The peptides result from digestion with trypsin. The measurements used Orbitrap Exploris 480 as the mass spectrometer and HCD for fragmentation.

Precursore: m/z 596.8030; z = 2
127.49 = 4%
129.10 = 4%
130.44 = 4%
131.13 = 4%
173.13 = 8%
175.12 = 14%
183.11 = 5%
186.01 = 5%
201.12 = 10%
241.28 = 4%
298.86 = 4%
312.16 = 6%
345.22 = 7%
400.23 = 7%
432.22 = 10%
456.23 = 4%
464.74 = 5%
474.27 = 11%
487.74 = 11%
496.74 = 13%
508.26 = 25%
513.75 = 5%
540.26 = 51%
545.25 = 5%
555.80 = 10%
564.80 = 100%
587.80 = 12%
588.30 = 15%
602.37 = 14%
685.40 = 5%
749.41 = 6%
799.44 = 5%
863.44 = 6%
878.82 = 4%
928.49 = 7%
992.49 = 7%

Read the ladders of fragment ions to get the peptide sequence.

The 2+ precursor ion, m/z 596.8030, has neutral mass 1191.591 Da.

Take water plus a proton (19.018) as the start and read the y series from the C-terminus:
y1 175.12: +156.10 = R
y3 345.22: +170.10 = perhaps A + V, or G + L/I (order unknown)
y4 474.27: +129.05 = E
y5 602.37: +128.10 = K
y6 749.41: +147.04 = M(+15.99)
y7 863.44: +114.03 = N
y8 992.49: +129.05 = E
Whole peptide (MH+) minus the last y ion: 200.11 = perhaps L/I + S, or T + V (order unknown)

Together the steps give {200.11}ENM(ox)KE{170.10}R, with each open stretch written as its mass.

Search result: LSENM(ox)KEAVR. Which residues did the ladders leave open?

200.11 Da is LS, whose residues add up to 200.116.
170.10 Da is AV, whose residues add up to 170.106.
Total: 1191.592 Da calculated, 1191.591 Da from the precursor.

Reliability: 99%
Marked peaks:
564.80  parent-CH4SO^2+
540.26  y9^2+
508.26  y9-CH4SO^2+
588.30  parent-NH3^2+
175.12  y1
602.37  y5
496.74  y8^2+
587.80  parent-H2O^2+
474.27  y4
487.74  y8-H2O^2+
432.22  y7^2+
201.12  b2
173.13  a2
345.22  y3
992.49  y8
400.23  y7-CH4SO^2+
863.44  y7
312.16  b3-H2O
749.41  y6
464.74  y8-CH4SO^2+
183.11  b2-H2O
685.40  y6-CH4SO
799.44  y7-CH4SO